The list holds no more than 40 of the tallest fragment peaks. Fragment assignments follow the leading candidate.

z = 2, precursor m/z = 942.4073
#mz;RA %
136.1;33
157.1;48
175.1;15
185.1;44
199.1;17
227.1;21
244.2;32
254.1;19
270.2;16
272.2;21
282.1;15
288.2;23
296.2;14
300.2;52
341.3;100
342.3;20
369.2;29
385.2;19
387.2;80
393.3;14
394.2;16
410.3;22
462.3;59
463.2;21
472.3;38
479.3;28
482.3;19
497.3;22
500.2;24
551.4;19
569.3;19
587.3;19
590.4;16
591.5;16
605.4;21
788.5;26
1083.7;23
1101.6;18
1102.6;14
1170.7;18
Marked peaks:
- 341.3: y3
- 185.1: b2
- 272.2: b3
- 387.2: b4
- 500.2: b5
- 587.3: b6
- 227.1: y2-NH3
- 410.3: y4-H3PO4
- 497.3: y5-H3PO4
- 254.1: b3-H2O
- 369.2: b4-H2O
- 482.3: b5-H2O
- 569.3: b6-H2O
- 157.1: a2
- 472.3: a5
- 244.2: y2 or a3
Proposed sequence: SPSDLSPES[Phospho]PVLSS[Phospho]PPK
Confidence in the match: 0.60
Alternatives: SPSDLSPES[Phospho]PVLS[Phospho]SPPK, probability 0.25; SPSDLS[Phospho]PESPVLSS[Phospho]PPK, probability 0.05
The fragments leave the site open.
Source protein: Stathmin-3 (Stmn3, O70166) | Location: 60-76 | Protein's organism: Mus musculus

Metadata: Species of origin: Mus musculus. The experiment used Orbitrap Fusion Lumos as its mass spectrometer. Fragment masses are of low resolution, good to about 0.5 m/z.